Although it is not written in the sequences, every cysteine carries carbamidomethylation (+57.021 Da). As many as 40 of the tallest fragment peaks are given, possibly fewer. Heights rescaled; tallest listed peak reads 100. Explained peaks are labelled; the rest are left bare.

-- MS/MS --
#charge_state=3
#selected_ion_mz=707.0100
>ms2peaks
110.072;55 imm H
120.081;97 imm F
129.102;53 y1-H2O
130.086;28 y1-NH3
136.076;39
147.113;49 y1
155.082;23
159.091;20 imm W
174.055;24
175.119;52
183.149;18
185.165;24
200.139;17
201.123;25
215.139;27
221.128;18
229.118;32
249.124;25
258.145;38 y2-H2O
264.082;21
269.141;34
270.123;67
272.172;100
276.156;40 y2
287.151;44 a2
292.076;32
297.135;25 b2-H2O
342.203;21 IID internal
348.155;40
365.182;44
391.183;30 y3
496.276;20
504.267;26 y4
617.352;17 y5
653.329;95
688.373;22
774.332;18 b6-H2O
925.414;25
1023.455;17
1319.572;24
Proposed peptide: QWPDQHFSEVTFIIDEK [0.90]
Modifications: none | Formula: C98H139N23O30 | Theoretical neutral mass: 2118.0058 Da | Precursor mass error: +1.1 ppm | Matched intensity: 39% | Bond coverage: 5 of 16 | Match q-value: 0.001 | Protein's organism: Spodoptera frugiperda | Neutral mass: 2118.008 Da | Residues whose order the peaks leave open: Q1-F12

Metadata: Organisms in this study: Spodoptera frugiperda and Trichoplusia ni. Sample conditions: strain: Sf21; material: cells; extract: tryptic peptides, high pH reversed-phase prefractionated; method: MaxQuant Andromeda peak list, HCD FTMS. Enzymatic digestion was performed using trypsin. Fragment m/z values are singly charged equivalents where a charge could be assigned, and as recorded otherwise.